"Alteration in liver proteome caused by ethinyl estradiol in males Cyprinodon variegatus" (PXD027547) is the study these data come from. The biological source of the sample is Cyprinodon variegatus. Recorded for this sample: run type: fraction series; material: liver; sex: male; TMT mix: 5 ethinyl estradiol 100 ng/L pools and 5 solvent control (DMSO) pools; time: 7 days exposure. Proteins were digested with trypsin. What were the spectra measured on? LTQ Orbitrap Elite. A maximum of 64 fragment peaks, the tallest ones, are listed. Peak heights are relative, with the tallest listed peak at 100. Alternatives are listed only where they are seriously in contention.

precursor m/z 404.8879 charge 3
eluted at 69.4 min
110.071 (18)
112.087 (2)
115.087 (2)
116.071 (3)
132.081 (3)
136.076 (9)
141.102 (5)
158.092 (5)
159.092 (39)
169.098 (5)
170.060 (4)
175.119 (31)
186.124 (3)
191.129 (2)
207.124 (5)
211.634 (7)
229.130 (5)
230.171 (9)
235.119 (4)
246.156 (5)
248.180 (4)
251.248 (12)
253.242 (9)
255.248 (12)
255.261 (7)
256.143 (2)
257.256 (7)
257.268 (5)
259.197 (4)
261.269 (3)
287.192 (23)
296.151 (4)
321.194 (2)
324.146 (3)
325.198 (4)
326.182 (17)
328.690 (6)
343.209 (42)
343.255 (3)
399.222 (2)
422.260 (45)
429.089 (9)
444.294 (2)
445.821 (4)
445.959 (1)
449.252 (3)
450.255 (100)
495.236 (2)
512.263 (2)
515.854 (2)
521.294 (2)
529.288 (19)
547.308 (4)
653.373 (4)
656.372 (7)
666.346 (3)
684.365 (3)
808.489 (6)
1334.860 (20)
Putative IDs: {"[TMT6plex]-GYPHWPAR": "99%"}
PTMs: a TMT 6/10/11-plex tag on the N-terminus | Calculated mass: 1211.6403 Da | Error: +1.3 ppm | Bonds covered: 7 of 7 | Observed mass: 1211.642 Da | Order not fixed by the main ion series: none
Assigned peaks: b2 at 450.26; a2 at 422.26; y3 at 343.21; imm. W at 159.09; y1 at 175.12; b1 at 287.19; y4 at 529.29; imm. H at 110.07; y3-NH3 at 326.18; imm. Y at 136.08; intact tag at 230.17; a4 at 656.37; int PA at 169.10; y2 at 246.16; int PH-CO at 207.12; y1-NH3 at 158.09; int PA-CO at 141.10; y2-NH3 at 229.13; y3-H2O at 325.20; int PH at 235.12; a1 at 259.20; int HW-CO at 296.15; b3 at 547.31; int HW at 324.15; y5 at 666.35; b4 at 684.37; y4-NH3 at 512.26; imm. R-NH3 at 112.09